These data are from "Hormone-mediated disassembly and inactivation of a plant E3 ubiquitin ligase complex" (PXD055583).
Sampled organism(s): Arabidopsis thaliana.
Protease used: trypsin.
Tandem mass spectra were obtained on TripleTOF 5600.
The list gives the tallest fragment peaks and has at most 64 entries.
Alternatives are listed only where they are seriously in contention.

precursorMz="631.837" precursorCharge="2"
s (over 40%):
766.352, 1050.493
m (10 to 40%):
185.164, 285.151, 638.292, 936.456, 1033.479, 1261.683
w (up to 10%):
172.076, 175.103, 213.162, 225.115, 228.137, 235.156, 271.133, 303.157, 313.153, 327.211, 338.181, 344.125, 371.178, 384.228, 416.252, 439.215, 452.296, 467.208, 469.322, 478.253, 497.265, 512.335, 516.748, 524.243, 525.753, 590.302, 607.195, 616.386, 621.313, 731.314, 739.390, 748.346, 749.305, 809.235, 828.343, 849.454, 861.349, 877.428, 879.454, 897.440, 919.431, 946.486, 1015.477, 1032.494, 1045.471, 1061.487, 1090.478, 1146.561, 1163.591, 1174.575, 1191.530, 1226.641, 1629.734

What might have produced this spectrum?
VINGIQNGEYR
Chance of being right: 0.99

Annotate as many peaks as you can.
185.164 (a2); 213.162 (b2); 228.137 (internal-IN); 338.181 (y2); 384.228 (b4); 516.748 (y9-H2O++); 524.243 (y4); 525.753 (y9++); 638.292 (y5); 748.346 (y6-H2O); 766.352 (y6); 919.431 (y8-NH3); 936.456 (y8); 1032.494 (y9-H2O); 1033.479 (y9-NH3); 1050.493 (y9); 1146.561 (y10-NH3); 1163.591 (y10)

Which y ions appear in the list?
y2, y4, y5, y6, y8, y9 and y10.

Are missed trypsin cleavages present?
None were missed.

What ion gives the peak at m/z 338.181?
Ion y2 is the peak at m/z 338.181: the last 2 residues (YR), charge 1+.

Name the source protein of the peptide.
Tubulin gamma-2 chain (TUBG2, P38558), residues 73 to 83.